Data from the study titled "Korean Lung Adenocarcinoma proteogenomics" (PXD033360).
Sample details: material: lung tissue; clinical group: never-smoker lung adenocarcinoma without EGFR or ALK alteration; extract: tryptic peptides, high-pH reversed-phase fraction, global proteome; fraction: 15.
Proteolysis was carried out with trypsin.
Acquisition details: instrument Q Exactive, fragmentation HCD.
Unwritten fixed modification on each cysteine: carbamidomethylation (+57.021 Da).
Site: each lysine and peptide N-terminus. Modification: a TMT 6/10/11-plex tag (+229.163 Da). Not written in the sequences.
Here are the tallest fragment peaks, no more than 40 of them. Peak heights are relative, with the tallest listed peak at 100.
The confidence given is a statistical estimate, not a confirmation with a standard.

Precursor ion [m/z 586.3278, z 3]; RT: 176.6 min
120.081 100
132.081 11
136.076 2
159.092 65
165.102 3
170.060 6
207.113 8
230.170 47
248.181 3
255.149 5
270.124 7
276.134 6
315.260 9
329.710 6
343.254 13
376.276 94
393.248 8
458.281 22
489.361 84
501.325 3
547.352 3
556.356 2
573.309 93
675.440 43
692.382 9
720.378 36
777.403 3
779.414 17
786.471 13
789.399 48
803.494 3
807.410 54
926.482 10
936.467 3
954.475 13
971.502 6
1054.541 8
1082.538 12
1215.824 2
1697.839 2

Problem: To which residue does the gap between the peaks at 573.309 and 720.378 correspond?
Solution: Here the gap is 147.069, a match for phenylalanine (F) with its residue mass of 147.068.

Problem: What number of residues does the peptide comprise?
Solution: 10 residues in total.

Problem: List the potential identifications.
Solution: IDDFSFQWLK, probability 99%

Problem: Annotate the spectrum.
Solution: 376.276 y1, 489.361 y2, 675.440 y3, 803.494 y4, 343.254 b1, 458.281 b2, 573.309 b3, 720.378 b4, 807.410 b5, 954.475 b6, 1082.538 b7, 329.710 y3-NH3(2+), 786.471 y4-NH3, 789.399 b5-H2O, 936.467 b6-H2O, 315.260 a1, 692.382 a4, 779.414 a5, 926.482 a6, 1054.541 a7, 276.134 FQ internal, 120.081 F immonium, 159.092 W immonium, 230.170 whole tag

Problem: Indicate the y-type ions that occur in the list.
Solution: y1, y2, y3 and y4.